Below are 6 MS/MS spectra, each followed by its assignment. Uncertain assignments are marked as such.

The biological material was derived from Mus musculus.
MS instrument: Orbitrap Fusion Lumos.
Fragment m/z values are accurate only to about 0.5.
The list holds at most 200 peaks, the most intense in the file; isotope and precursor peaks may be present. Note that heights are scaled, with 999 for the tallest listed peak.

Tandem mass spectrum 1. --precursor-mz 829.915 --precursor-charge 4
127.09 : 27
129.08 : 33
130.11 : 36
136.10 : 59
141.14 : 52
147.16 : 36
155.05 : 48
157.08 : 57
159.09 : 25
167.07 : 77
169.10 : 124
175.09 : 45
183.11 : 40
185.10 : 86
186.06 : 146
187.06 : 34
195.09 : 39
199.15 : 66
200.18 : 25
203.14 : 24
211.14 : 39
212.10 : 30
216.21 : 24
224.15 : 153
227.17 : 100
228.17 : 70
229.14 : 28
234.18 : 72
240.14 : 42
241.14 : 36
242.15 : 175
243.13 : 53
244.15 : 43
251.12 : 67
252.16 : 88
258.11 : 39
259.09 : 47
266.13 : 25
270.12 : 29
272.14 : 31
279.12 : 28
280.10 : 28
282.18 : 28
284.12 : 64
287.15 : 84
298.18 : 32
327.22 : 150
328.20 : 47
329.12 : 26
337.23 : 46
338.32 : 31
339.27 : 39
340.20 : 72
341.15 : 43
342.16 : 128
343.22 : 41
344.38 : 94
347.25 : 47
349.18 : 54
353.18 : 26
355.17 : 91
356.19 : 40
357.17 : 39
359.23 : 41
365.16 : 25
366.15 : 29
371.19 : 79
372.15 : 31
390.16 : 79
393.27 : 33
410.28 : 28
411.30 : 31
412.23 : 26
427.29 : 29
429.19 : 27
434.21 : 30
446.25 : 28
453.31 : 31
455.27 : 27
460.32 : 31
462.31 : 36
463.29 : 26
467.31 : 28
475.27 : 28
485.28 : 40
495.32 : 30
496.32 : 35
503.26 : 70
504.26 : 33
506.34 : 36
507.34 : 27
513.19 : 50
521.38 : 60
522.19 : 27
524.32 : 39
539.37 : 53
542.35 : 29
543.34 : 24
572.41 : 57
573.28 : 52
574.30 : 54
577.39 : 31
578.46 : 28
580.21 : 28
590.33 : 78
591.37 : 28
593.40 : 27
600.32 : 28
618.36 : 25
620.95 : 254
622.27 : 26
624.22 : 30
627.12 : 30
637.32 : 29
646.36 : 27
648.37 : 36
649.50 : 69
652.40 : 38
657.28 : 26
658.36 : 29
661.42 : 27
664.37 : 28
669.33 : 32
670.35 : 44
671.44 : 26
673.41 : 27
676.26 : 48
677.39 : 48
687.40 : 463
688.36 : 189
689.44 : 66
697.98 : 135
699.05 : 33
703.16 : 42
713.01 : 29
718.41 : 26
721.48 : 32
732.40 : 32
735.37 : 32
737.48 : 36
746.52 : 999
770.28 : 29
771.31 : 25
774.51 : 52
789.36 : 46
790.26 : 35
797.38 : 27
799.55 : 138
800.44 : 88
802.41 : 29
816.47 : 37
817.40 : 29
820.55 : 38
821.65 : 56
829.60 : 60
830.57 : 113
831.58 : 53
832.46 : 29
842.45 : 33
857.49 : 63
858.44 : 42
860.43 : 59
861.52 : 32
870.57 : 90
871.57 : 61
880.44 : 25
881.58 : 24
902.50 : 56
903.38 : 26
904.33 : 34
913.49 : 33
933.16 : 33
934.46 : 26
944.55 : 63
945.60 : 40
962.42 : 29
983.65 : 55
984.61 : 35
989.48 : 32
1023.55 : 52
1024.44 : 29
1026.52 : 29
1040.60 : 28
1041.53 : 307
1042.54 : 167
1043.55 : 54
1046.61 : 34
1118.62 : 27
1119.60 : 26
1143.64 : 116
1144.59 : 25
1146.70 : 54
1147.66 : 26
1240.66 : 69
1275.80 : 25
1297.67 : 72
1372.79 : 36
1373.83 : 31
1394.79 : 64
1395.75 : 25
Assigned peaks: no ion series assigned
Rank 1: not identified
Measured neutral mass: 3315.631 Da

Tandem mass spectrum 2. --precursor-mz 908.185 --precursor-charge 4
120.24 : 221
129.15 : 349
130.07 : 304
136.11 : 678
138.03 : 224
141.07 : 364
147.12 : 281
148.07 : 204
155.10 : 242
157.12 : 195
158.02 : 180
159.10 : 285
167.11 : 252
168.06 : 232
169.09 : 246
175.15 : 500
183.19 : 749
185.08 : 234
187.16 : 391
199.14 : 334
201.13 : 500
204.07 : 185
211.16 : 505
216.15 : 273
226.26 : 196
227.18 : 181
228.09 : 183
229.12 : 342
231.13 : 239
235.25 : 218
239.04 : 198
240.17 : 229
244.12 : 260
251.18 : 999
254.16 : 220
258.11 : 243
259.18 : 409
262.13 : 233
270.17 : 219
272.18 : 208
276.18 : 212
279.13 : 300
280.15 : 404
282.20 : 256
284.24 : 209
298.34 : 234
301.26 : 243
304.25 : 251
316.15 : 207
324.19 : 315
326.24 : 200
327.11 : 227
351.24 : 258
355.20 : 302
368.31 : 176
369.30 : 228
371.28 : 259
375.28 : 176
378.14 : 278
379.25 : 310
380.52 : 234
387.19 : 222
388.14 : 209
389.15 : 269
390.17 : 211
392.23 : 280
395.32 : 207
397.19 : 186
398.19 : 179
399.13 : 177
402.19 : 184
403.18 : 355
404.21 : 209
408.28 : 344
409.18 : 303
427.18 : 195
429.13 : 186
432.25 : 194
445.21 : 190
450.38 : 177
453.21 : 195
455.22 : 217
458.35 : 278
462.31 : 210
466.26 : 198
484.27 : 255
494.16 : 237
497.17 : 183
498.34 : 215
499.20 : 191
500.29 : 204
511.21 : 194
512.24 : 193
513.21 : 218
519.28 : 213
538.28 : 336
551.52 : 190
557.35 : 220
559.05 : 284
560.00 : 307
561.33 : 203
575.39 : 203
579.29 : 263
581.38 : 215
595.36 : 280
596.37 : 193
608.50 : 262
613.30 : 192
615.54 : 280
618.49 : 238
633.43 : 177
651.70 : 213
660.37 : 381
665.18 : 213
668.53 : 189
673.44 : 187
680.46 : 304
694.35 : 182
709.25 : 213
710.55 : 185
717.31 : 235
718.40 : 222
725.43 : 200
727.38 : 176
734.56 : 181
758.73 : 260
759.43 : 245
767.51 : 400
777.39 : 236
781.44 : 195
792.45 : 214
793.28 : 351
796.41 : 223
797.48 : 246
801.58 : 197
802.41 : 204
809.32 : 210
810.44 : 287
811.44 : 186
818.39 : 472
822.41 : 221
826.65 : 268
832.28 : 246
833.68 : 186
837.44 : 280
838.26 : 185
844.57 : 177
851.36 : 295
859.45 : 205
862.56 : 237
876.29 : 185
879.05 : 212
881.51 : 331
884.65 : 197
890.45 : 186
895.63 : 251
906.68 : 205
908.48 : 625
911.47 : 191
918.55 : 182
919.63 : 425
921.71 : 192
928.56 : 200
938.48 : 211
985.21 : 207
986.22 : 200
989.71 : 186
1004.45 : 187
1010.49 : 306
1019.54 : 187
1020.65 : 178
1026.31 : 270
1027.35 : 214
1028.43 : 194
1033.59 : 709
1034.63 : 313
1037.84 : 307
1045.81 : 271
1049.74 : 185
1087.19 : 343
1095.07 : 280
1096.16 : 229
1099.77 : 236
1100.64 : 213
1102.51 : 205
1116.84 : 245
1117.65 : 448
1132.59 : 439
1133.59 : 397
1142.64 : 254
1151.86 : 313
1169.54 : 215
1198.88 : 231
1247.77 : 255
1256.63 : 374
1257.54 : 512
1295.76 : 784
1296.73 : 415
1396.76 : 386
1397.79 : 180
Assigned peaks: no ion series assigned
Rank 1: unassigned
Measured neutral mass: 3628.711 Da

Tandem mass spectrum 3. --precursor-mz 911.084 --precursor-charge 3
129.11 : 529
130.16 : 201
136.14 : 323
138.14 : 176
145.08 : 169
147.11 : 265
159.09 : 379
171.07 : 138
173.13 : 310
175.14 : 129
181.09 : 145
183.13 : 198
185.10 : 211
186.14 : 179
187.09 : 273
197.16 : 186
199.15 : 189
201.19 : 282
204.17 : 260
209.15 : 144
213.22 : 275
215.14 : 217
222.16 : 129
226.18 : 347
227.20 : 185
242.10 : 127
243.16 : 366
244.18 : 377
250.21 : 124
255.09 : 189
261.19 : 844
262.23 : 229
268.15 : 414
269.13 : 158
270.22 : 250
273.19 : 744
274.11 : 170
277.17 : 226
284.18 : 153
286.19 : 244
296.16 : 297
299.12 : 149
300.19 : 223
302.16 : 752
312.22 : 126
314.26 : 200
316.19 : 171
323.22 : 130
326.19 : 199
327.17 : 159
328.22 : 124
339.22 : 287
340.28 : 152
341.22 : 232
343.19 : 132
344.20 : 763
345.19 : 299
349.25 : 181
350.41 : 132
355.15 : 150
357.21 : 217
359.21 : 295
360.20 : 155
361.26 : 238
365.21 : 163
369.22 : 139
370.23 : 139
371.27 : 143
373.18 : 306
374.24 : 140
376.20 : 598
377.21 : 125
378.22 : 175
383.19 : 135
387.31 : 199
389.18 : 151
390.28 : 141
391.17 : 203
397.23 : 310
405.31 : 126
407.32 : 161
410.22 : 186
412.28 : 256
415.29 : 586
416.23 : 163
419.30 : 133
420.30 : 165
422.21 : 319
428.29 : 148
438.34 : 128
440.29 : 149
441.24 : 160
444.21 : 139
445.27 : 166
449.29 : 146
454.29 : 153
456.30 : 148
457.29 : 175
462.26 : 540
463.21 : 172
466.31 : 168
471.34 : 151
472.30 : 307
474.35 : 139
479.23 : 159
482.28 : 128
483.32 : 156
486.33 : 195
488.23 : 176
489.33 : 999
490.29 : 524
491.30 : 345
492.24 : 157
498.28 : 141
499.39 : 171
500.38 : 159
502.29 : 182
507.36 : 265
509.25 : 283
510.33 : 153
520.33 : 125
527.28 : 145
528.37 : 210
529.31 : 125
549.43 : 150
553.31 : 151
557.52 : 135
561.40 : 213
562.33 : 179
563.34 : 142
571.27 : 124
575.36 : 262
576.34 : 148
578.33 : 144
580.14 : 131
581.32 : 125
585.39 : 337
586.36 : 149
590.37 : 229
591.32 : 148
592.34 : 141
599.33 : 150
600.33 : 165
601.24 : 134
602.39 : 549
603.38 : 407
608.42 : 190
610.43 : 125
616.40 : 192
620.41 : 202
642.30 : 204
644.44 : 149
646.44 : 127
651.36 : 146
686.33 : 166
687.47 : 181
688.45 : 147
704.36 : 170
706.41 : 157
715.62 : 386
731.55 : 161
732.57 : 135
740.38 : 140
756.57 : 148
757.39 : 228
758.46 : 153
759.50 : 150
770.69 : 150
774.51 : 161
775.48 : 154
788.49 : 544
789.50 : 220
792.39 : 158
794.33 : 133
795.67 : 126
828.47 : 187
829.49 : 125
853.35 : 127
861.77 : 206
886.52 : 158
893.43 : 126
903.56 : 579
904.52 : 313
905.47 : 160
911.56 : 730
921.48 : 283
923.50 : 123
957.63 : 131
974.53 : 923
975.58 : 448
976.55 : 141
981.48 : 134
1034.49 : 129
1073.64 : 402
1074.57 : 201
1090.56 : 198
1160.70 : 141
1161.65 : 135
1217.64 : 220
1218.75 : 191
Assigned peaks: 129.11 -> y1-18, 136.14 -> Y immonium, 147.11 -> y1, 159.09 -> b2, 243.16 -> y2-18, 261.19 -> y2, 273.19 -> b3, 326.19 -> b4-18, 344.20 -> b4, 376.20 -> y3, 377.21 -> y3 iso1, 489.33 -> y4, 507.36 -> b5, 602.39 -> y5, 620.41 -> b6, 715.62 -> y14^2, 788.49 -> y7, 789.50 -> y7 iso1, 792.39 -> b8, 903.56 -> y8, 904.52 -> y8 iso1, 921.48 -> b9, 974.53 -> y9, 975.58 -> y9 iso1, 1034.49 -> b10, 1073.64 -> y10, 1074.57 -> y10 iso1, 1160.70 -> y11, 1217.64 -> y12, 1218.75 -> y12 iso1
Rank 1: TGNAYLTAELST[Phospho]PDGSVADGEILDNK (70%); else TGNAYLTAELS[Phospho]TPDGSVADGEILDNK (25%)
Too few site-determining ions to place the modification firmly.
Measured neutral mass: 2730.230 Da

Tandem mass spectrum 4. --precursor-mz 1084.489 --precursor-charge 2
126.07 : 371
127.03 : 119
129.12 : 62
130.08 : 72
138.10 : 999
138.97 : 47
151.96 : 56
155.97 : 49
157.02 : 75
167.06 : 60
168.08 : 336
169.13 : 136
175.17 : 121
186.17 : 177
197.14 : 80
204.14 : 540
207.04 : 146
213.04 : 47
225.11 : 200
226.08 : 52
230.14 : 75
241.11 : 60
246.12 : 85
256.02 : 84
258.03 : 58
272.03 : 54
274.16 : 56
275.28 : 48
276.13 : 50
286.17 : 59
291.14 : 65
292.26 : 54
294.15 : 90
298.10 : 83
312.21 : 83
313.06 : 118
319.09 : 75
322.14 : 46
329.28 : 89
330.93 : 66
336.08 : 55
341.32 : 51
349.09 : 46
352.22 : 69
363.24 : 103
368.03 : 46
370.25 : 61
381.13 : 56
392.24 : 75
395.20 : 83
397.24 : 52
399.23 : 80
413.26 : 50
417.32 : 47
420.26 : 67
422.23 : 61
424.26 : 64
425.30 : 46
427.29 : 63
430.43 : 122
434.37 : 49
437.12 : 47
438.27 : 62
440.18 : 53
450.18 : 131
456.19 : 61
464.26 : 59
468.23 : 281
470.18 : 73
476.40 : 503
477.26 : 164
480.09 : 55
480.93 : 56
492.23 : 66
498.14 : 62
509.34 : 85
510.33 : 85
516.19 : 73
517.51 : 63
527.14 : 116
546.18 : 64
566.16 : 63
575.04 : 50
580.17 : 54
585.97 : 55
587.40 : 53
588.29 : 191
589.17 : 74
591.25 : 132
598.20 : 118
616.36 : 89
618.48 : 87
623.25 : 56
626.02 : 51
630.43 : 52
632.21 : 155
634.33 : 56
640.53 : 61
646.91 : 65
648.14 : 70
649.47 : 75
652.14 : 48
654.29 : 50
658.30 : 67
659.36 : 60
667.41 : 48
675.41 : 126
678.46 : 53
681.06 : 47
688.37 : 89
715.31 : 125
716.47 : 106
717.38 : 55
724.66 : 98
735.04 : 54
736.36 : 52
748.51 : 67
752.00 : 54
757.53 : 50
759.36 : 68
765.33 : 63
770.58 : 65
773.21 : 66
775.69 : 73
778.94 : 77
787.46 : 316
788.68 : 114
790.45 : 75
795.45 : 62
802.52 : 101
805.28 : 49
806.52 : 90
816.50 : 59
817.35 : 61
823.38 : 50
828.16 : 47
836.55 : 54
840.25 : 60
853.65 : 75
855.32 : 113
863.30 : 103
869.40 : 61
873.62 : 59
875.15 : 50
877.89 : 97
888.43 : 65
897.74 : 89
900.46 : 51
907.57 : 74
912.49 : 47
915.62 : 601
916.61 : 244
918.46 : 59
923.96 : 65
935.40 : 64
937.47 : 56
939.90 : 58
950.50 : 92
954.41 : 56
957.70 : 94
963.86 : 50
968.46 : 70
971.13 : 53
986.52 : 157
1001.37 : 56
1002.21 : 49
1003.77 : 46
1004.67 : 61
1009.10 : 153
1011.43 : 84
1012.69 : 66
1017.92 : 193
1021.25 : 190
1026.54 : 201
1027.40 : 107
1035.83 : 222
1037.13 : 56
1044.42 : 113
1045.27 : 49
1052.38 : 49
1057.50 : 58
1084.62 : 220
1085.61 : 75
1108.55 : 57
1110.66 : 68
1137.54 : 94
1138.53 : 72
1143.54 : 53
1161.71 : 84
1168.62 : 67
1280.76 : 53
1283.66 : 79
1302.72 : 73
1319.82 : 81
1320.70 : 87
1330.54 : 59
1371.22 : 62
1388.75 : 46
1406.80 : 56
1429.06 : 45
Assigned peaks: 175.17 -> y1, 197.14 -> a2, 207.04 -> b2-18, 225.11 -> b2, 276.13 -> y2, 294.15 -> b3-18, 312.21 -> b3, 363.24 -> y3, 381.13 -> b4-18, 399.23 -> b4, 468.23 -> b5-98, 476.40 -> y4, 477.26 -> y4 iso1, 566.16 -> b5, 591.25 -> y5, 787.46 -> y7, 888.43 -> b9-18, 915.62 -> y8, 916.61 -> y8 iso1, 1035.83 -> p-98^2, 1161.71 -> y10, 1283.66 -> b13-98, 1319.82 -> y12, 1388.75 -> y13-18, 1406.80 -> y13
Rank 1: HSSSS[Phospho]PVSGTMDKPVDLSTR (80%); else HSSS[Phospho]SPVSGTMDKPVDLSTR (5%)
Too few site-determining ions to place the modification firmly.
Measured neutral mass: 2166.963 Da

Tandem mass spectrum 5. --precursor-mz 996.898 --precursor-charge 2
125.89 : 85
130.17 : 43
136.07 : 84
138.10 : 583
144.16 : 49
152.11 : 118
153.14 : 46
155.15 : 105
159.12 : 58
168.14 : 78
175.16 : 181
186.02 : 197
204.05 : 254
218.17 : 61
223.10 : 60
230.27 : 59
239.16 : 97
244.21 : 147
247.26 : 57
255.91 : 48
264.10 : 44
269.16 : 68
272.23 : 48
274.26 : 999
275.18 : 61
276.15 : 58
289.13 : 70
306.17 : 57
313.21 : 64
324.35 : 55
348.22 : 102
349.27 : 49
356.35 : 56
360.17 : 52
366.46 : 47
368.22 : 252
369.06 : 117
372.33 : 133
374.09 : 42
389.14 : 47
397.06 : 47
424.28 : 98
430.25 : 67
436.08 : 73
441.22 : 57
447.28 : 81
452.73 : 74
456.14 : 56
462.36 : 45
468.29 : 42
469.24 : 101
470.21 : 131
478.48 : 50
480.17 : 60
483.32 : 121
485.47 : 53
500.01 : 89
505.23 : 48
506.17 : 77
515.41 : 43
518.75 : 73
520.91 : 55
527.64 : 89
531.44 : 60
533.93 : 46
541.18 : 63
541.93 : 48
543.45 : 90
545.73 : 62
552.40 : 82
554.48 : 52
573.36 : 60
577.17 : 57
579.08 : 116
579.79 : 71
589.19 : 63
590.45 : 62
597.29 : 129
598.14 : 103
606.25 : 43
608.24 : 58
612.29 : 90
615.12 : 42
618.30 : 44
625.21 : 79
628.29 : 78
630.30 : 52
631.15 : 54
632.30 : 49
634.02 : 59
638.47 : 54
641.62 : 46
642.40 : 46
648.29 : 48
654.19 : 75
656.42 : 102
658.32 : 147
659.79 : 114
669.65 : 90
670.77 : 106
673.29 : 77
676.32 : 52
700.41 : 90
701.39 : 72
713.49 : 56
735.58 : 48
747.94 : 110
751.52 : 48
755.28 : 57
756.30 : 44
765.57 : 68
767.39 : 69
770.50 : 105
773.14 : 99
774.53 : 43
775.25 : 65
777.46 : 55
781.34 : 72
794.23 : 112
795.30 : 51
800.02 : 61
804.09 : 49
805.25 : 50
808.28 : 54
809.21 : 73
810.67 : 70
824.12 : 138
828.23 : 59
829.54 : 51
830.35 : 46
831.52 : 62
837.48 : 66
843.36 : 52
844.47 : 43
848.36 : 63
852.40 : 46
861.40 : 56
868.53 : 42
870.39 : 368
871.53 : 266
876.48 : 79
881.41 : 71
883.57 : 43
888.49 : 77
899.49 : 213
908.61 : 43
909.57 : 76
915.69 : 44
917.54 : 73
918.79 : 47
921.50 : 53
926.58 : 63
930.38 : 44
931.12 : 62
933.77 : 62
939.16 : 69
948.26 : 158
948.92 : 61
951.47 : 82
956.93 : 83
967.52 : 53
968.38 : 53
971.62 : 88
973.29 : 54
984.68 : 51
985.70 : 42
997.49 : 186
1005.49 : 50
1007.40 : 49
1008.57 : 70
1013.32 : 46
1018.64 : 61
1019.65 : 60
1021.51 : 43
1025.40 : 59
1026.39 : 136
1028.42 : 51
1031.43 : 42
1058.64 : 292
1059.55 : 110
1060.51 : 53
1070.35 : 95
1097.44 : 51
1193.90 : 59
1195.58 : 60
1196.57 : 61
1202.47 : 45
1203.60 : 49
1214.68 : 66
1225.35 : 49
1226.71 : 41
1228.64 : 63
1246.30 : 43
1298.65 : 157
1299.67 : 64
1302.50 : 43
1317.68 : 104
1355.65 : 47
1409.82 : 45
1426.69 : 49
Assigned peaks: 175.16 -> y1, 274.26 -> y2, 368.22 -> b3, 441.22 -> a4, 469.24 -> b4, 597.29 -> b5, 658.32 -> y6-98, 700.41 -> b6, 837.48 -> b7, 870.39 -> y8-98, 971.62 -> y9-98, 1025.40 -> b9, 1058.64 -> y10-98, 1059.55 -> y10-98 iso1, 1195.58 -> y11-98, 1298.65 -> y12-98, 1299.67 -> y12-98 iso1, 1426.69 -> y13-98
Rank 1: VMHTQCHSTPDS[Phospho]AEDVR (70%); else VMHTQCHST[Phospho]PDSAEDVR (20%); else VMHTQCHS[Phospho]TPDSAEDVR (10%)
Too few site-determining ions to place the modification firmly.
Measured neutral mass: 1991.781 Da

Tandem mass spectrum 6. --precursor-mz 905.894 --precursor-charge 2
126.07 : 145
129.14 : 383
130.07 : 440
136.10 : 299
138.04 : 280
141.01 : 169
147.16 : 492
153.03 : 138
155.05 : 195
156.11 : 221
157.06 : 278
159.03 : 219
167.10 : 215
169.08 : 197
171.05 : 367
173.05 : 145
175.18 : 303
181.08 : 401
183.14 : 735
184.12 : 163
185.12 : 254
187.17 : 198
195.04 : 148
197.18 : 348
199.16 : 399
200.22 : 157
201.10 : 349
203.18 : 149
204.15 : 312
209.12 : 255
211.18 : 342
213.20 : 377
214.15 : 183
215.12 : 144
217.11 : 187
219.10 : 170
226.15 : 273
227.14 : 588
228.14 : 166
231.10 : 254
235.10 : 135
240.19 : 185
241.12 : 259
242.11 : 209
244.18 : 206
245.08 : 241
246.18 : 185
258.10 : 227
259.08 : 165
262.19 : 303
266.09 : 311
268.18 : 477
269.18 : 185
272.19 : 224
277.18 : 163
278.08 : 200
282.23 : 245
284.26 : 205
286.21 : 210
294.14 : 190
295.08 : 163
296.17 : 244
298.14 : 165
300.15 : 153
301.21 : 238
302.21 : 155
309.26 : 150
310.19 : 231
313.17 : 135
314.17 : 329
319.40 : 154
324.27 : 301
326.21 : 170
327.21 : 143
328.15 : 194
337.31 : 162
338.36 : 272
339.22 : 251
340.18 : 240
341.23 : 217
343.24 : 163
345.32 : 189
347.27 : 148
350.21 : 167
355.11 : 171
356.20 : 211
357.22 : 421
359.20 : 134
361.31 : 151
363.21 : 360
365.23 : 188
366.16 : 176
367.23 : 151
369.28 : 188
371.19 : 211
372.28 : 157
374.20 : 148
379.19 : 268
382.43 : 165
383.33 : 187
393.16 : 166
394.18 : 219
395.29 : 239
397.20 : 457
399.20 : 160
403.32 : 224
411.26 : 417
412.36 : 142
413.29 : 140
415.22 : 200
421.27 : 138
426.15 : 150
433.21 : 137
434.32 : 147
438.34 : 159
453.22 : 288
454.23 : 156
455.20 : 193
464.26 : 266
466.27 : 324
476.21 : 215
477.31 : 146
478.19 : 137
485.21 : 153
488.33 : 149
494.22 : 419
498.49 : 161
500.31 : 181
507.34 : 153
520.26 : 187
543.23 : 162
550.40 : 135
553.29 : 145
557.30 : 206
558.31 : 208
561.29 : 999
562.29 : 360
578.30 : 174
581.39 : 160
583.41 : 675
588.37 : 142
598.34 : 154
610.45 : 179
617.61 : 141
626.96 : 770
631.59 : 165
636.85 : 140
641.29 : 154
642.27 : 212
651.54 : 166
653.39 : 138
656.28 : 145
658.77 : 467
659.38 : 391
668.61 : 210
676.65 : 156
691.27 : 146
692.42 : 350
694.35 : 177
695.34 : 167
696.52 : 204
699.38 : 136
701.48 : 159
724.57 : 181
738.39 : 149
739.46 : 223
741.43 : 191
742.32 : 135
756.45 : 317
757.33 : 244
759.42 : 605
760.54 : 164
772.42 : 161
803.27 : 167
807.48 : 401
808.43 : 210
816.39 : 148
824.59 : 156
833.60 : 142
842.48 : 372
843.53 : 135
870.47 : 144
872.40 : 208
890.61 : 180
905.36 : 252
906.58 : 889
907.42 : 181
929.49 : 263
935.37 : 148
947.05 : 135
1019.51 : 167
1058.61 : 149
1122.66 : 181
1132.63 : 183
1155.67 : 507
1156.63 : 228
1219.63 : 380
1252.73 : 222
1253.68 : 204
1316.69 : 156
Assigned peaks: 129.14 -> y1-18, 130.07 -> b1, 147.16 -> y1, 173.05 -> a2, 183.14 -> b2-18, 201.10 -> b2, 244.18 -> y2-18, 262.19 -> y2, 286.21 -> a3, 296.17 -> b3-18, 314.17 -> b3, 363.21 -> y3, 397.20 -> b4-98, 464.26 -> y4, 494.22 -> b5-98, 561.29 -> y5, 562.29 -> y5 iso1, 658.77 -> y12^2, 692.42 -> b7-98, 741.43 -> y7-18, 759.42 -> y7, 760.54 -> y7 iso1, 807.48 -> b8-98, 808.43 -> b8-98 iso1, 1219.63 -> y11, 1316.69 -> y12
Rank 1: [Acetyl]-SALT[Phospho]PPTDM[Oxidation]PTPTTDK (90%); else [Acetyl]-SALTPPT[Phospho]DM[Oxidation]PTPTTDK (5%)
Too few site-determining ions to place the modification firmly.
Molecular formula: C73H120N17O32PS
Backbone bonds with an ion: 11 of 15
Measured neutral mass: 1809.773 Da